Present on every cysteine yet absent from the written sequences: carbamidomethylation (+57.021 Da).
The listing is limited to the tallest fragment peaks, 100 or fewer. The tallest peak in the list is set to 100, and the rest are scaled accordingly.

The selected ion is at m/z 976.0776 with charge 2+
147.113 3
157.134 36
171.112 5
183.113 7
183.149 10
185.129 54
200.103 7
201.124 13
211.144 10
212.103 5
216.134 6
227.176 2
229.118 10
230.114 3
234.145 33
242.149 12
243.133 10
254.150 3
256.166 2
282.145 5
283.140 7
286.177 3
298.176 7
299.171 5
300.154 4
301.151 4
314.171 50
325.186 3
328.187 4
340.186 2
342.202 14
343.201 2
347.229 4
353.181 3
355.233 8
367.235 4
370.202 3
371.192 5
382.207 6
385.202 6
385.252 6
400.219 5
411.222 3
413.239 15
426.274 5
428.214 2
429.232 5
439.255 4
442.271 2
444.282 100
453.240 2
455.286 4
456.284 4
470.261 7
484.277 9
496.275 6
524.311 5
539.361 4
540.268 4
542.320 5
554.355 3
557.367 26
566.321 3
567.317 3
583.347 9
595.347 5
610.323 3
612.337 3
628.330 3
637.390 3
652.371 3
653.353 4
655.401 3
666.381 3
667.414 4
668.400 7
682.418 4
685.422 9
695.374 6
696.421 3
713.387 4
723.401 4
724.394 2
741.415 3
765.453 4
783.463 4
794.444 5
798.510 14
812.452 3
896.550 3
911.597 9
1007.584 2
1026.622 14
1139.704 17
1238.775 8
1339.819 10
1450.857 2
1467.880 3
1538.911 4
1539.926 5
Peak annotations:
y1: 147.11
y2: 234.15
y3: 347.23
y4: 444.28
y5: 557.37
y6: 685.42
y7: 798.51
y8: 911.60
y9: 1026.62
y10: 1139.70
y11: 1238.78
y12: 1339.82
y13: 1467.88
y14: 1538.91
b2: 185.13
b3: 314.17
b4: 413.24
b5: 484.28
b6: 612.34
b7: 713.39
b8: 812.45
y2-H2O: 216.13
y4-H2O: 426.27
y5-H2O: 539.36
y6-H2O: 667.41
y6-NH3: 668.40
y13-NH3: 1450.86
b7-H2O: 695.37
b8-H2O: 794.44
a2: 157.13
a3: 286.18
a5: 456.28
int(VA): 171.11
int(TV-H2O): 183.11
int(LP-CO): 183.15
int(AQ): 200.10
int(TV): 201.12
int(LP): 211.14
int(QT-H2O): 212.10
int(IL): 227.18
int(EV): 229.12
int(QT): 230.11
int(LQ): 242.15
int(LE): 243.13
int(EVA-H2O): 282.15
int(AQT-H2O): 283.14
int(PIS): 298.18
int(VAQ): 299.17
int(EVA): 300.15
int(AQT): 301.15
int(VID): 328.19
int(LEV): 342.20
int(ILQ): 355.23
int(VAQT): 400.22
int(EVAQ): 428.21
int(TVID): 429.23
int(IDIL): 455.29
int(DILQ): 470.26
y14 iso1: 1539.93
Leading candidate: ALEVAQTVIDILQLPISK (0.99)
PTMs: none
Calculated mass: 1950.1401 Da
Precursor mass error: +0.3 ppm
Cleavages seen: 16 of 17
Observed mass: 1950.141 Da
Residues the ladder does not order: A1-L2

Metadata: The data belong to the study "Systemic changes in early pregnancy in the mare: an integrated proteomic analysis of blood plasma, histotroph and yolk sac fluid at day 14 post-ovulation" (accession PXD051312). Organism of origin: Equus caballus. Enzyme: trypsin. Fragmentation method: HCD.